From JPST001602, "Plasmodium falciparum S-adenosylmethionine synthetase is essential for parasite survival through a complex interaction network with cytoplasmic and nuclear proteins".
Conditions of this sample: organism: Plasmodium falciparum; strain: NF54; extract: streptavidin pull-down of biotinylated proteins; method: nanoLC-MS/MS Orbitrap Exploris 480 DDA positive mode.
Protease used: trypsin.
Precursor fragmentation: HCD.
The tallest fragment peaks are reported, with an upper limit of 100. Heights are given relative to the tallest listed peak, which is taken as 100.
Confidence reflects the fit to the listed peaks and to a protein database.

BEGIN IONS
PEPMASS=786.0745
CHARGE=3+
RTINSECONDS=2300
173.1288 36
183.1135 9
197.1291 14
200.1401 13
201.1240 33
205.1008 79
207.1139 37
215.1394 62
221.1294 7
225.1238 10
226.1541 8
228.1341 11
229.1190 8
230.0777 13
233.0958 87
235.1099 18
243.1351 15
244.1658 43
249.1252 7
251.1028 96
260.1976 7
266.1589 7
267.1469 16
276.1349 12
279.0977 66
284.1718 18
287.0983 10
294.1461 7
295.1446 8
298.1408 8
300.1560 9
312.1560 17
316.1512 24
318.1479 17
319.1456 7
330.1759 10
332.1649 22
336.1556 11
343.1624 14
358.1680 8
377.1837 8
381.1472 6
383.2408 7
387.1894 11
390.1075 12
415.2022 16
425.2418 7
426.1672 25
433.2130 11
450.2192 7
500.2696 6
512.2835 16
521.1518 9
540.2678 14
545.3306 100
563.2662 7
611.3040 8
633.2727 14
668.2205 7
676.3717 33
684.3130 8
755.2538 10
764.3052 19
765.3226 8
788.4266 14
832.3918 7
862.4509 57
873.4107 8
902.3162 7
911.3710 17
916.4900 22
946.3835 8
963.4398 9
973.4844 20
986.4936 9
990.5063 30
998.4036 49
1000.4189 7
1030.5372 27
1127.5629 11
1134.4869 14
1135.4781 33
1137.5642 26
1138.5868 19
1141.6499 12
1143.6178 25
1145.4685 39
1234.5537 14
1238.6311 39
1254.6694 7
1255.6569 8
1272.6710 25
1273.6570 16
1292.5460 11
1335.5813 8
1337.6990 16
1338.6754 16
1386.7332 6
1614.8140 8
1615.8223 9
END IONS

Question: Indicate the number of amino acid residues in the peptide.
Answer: Number of residues: 21.

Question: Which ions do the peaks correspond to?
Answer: 284.17 y2 +HK | 383.24 y3 +V | 512.28 y4 +E | 788.43 y6 +YI | 916.49 y8 +GA | 1030.54 y9 +N | 1143.62 y10 +L | 1272.67 y11 +E | 1614.81 y14 +NDI | 243.14 b2 +EL | 267.15 y2-17 | 225.12 b2-18 | 312.16 b3-18 | 425.24 b4-18 | 540.27 b5-18 | 611.30 b6-18 | 215.14 a2 | 1615.82 y14 13C

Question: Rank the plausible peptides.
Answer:
#1 ELSLDAINDIELNGAYIEVHK	very high
Probably co-isolated: TMVTFQWMPSTIK (2+, m/z 785.40): 233.10 b2 | 260.20 y2 | 332.16 b3 | 433.21 b4 | 545.33 y5 | 676.37 y6 | 862.45 y7 | 990.51 y8 | 1238.63 y10 | 1337.70 y11